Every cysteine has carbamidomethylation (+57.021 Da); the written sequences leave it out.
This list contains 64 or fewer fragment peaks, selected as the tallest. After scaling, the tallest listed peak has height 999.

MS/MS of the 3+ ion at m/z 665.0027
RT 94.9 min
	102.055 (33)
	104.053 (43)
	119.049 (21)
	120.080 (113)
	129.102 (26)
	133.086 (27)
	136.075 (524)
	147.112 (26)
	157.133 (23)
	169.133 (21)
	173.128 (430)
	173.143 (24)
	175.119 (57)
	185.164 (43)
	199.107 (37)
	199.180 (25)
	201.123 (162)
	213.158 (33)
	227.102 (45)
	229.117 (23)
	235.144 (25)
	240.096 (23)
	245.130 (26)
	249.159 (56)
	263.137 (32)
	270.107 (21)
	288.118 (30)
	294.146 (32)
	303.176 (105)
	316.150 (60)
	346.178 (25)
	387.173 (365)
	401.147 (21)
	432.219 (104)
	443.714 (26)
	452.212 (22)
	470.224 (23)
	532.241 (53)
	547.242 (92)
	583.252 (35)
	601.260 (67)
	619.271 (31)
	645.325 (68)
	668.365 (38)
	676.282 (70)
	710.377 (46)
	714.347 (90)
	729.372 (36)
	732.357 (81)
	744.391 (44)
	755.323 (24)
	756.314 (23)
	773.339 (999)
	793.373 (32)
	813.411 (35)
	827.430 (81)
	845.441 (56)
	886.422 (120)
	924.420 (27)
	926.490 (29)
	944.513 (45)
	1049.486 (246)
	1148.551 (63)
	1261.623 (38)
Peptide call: SLDATMLLVYLPEDEQR
Assignment confidence: 0.99
Molecular formula: C87H141N21O30S
Monoisotopic mass: 1991.9874 Da
Precursor error: -0.6 ppm
Explained intensity: 84%
Bonds covered: 13 of 16
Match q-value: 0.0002
Taxon: Marchantia polymorpha
Order not fixed by the main ion series: S1-L2, A4-M6
Interpreted peaks: 102.06 imm. E, 104.05 imm. M, 136.08 imm. Y, 173.13 a(2), 175.12 y(1), 185.16 internal-LV-CO, 199.11 internal-PE-CO, 201.12 b(2), 213.16 internal-LV, 227.10 internal-PE, 229.12 internal-LD, 235.14 internal-VY-CO, 245.13 internal-ML, 263.14 internal-VY, 270.11 internal-DAT-H2O, 288.12 internal-DAT, 303.18 y(2), 316.15 b(3), 346.18 internal-TML, 387.17 y(6)++, 432.22 y(3), 443.71 y(7)++, 470.22 b(5)-H2O, 547.24 y(4), 601.26 b(6)-H2O, 619.27 b(6), 676.28 y(5), 714.35 b(7)-H2O, 732.36 b(7), 755.32 y(6)-H2O, 756.31 y(6)-NH3, 773.34 y(6), 827.43 b(8)-H2O, 845.44 b(8), 886.42 y(7), 926.49 b(9)-H2O, 944.51 b(9), 1049.49 y(8), 1148.55 y(9), 1261.62 y(10)

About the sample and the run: Sample organism: Marchantia polymorpha. Enzyme used for proteolysis: trypsin. The measurements used Q Exactive Plus as the mass spectrometer and HCD for fragmentation.